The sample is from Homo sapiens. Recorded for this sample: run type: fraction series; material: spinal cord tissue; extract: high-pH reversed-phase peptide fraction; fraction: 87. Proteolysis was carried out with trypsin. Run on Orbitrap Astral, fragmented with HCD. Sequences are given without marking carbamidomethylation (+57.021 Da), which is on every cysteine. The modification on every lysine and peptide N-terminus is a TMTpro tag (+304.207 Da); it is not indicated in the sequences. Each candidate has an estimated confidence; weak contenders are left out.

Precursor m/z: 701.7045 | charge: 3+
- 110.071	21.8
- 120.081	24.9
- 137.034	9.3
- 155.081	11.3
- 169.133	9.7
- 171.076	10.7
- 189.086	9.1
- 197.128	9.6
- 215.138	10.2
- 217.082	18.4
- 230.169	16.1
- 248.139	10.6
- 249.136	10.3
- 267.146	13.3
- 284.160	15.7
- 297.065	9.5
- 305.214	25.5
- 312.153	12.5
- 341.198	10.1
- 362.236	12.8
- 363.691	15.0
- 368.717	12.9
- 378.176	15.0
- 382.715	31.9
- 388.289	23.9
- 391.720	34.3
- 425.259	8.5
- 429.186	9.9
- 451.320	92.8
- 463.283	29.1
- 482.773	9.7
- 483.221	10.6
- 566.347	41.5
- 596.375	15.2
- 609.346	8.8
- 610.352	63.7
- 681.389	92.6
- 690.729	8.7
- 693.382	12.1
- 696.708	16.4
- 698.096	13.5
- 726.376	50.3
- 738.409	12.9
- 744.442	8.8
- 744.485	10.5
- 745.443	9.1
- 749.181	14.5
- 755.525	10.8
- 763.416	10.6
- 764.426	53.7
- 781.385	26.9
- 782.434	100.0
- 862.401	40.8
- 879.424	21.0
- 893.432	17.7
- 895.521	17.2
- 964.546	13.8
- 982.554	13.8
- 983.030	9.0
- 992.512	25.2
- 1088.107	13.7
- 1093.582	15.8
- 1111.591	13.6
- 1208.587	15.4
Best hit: GTFATLSELH[+15.9949]CDK - 90%
PTMs: oxidation on H10; Calculated mass: 2102.0963 Da; Explained intensity: 64%; Bonds covered: 12 of 12; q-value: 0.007; Organism: Homo sapiens; Residues the ladder does not order: none
Fragment ions:
451.320 y1
566.347 y2
726.376 y3
363.691 y3(2+)
879.424 y4
992.512 y5
1208.587 y7
362.236 b1
463.283 b2
610.352 b3
681.389 b4
782.434 b5
895.521 b6
982.554 b7
1111.591 b8
862.401 y4-17
764.426 b5-18
964.546 b7-18
1093.582 b8-18
189.086 internal-SE-28
197.128 internal-TL-18
215.138 internal-TL
217.082 internal-SE
267.146 internal-LH[+15.9949]
483.221 internal-SELH[+15.9949]
110.071 H immonium
120.081 F immonium
305.214 tag ion